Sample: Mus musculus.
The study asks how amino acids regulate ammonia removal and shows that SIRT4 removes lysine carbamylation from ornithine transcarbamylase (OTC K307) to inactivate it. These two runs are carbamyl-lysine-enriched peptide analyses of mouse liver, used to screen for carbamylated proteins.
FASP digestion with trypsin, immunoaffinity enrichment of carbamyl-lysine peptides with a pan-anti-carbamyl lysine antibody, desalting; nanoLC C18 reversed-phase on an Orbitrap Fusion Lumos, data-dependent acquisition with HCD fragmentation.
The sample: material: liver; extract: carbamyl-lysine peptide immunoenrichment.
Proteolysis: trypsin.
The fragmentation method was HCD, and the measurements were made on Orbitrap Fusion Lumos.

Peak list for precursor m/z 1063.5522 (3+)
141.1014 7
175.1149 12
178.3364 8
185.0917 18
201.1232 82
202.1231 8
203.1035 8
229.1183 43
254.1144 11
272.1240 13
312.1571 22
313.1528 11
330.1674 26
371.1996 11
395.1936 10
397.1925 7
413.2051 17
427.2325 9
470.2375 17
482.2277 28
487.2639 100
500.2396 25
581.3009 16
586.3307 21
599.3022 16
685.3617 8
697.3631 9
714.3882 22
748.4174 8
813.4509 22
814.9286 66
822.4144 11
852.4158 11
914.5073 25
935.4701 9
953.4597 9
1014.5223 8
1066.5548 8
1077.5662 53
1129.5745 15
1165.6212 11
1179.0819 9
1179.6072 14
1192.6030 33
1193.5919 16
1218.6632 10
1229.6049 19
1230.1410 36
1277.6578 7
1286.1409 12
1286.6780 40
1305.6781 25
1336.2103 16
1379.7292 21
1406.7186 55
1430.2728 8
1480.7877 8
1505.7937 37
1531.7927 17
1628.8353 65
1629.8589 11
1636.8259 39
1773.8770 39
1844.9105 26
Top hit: DITTSVLTVNNK[Carboxymethyl]AHMVTLDYTVQVPGTGR - moderate
Fragment assignments: 487.2639 y5 | 586.3307 y6 | 714.3882 y7 | 813.4509 y8 | 914.5073 y9 | 1077.5662 y10 | 1192.6030 y11 | 1305.6781 y12 | 1406.7186 y13 | 1505.7937 y14 | 1636.8259 y15 | 1773.8770 y16 | 1844.9105 y17 | 1179.6072 y21^2 | 1230.1410 y22^2 | 1286.6780 y23^2 | 1336.2103 y24^2 | 1379.7292 y25^2 | 1480.7877 y27^2 | 229.1183 b2 | 330.1674 b3 | 470.2375 y5-NH3 | 697.3631 y7-NH3 | 1277.6578 y23-H2O^2 | 312.1571 b3-H2O | 413.2051 b4-H2O | 500.2396 b5-H2O | 599.3022 b6-H2O | 1129.5745 b20-NH3^2 | 1229.6049 b22-NH3^2 | 201.1232 a2 | 185.0917 internal-TT-H2O | 203.1035 internal-TT | 313.1528 internal-PGTG